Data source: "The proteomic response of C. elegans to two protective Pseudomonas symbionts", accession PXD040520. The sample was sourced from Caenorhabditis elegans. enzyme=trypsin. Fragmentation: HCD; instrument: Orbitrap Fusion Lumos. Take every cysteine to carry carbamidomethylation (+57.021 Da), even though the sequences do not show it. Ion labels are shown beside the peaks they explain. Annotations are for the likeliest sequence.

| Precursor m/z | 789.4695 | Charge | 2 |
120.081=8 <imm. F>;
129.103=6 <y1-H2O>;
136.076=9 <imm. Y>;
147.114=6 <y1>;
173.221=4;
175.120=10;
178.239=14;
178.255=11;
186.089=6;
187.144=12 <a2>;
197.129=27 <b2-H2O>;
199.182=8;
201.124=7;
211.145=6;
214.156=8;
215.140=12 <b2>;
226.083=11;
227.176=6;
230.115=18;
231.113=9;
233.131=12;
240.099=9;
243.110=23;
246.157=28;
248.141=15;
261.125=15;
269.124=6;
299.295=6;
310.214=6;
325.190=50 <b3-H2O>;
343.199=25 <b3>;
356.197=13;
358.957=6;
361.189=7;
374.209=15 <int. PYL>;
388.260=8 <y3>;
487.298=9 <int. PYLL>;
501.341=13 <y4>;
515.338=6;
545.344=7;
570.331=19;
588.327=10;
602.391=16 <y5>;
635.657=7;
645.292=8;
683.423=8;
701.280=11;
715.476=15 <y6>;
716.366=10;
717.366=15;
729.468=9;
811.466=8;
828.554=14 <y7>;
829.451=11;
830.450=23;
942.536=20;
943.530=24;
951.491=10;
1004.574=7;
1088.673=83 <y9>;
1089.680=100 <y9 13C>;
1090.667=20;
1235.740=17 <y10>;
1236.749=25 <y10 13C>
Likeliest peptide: ITQFPYLLTIQLK, 99%
Precursor error: +1.0 ppm
Bonds covered: 9 of 12
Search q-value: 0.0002
Source protein: Ubiquitin carboxyl-terminal hydrolase 47 (CELE_T05H10.1, Q22240)
Protein positions: 286-298
Precursor neutral mass: 1576.924 Da
Stretches of unproven order: I1-T2, P5-Y6, Q11-L12